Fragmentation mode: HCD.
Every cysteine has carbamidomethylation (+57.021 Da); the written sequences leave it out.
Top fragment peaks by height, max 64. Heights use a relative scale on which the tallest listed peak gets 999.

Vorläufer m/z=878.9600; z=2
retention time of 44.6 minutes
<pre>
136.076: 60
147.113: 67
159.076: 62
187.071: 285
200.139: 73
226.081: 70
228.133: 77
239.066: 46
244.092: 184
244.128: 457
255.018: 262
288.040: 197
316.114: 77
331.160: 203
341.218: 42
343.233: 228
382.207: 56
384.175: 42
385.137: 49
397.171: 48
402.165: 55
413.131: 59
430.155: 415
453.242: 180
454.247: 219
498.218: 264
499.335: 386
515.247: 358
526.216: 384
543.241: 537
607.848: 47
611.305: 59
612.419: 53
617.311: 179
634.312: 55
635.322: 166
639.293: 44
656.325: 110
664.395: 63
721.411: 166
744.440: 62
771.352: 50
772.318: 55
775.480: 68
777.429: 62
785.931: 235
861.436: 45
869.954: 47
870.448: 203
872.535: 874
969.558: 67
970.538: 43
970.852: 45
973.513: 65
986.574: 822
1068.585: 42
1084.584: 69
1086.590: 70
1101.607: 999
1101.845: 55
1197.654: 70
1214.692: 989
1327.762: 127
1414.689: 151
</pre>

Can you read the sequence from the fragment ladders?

From precursor m/z 878.9600 and charge 2+, the neutral mass comes to 1755.905 Da.

Reading the y ions from the C-terminus, with water plus a proton (19.018) as the start:
y1 147.113: +128.095 = K
y3 343.233: +196.120 = a mass that would fit P + V
y4 499.335: +156.102 = R
y5 612.419: +113.084 = L/I
y6 775.480: +163.061 = Y
y7 872.535: +97.055 = P
y8 986.574: +114.039 = N
y9 1101.607: +115.033 = D
y10 1214.692: +113.085 = L/I
y11 1327.762: +113.070 = L/I
From the end of the y ladder to the whole peptide (MH+): 429.15 = residues left unassigned

b series, N-terminal end first, starting from the mass of a proton (1.007):
b(n) 187.071: +186.064 = a mass that would fit W, or A + D, or E + G
b(n) 316.114: +129.043 = E
b(n) 430.155: +114.041 = N
b(n) 543.241: +113.086 = L/I
b(n) 656.325: +113.084 = L/I
b(n) 771.352: +115.027 = D
b(n) 1414.689: +643.337 = residues left unassigned
Difference between MH+ less water and the last b ion: 324.21 = residues left unassigned

Together the steps give [186.064]ENLLDNPYLR[196.120]K, with each open stretch written as its mass. Mass does not tell L from I, so L stands for either.

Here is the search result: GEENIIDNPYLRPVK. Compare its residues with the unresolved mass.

186.064: GE, 186.064 by calculation
196.120: PV, 196.121 by calculation
The peptide's calculated mass is 1755.916 Da.

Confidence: probable, 90%
Assignments:
* 1101.607 = y9+
* 1214.692 = y10+
* 872.535 = y7+
* 986.574 = y8+
* 543.241 = b5+
* 430.155 = b4+
* 499.335 = y4+
* 526.216 = b5-NH3+
* 515.247 = a5+
* 187.071 = b2+
* 785.931 = y13++
* 343.233 = y3+
* 870.448 = precursor-NH3++
* 244.092 = internal EN
* 721.411 = y12++
* 1414.689 = b12+
* 1327.762 = y11+
* 656.325 = b6+
* 316.114 = b3+
* 228.133 = internal NI
* 200.139 = internal NI-CO
* 226.081 = internal EN-H2O
* 1197.654 = y10-NH3+
* 1084.584 = y9-NH3+
* 775.480 = y6+
* 147.113 = y1+
* 969.558 = y8-NH3+
* 664.395 = y11++
* 159.076 = a2+
* 136.076 = Y immonium
* 413.131 = b4-NH3+
* 612.419 = y5+
* 771.352 = b7+
* 607.848 = y10++
* 869.954 = precursor-H2O++
* 639.293 = b6-NH3+
* 341.218 = internal NII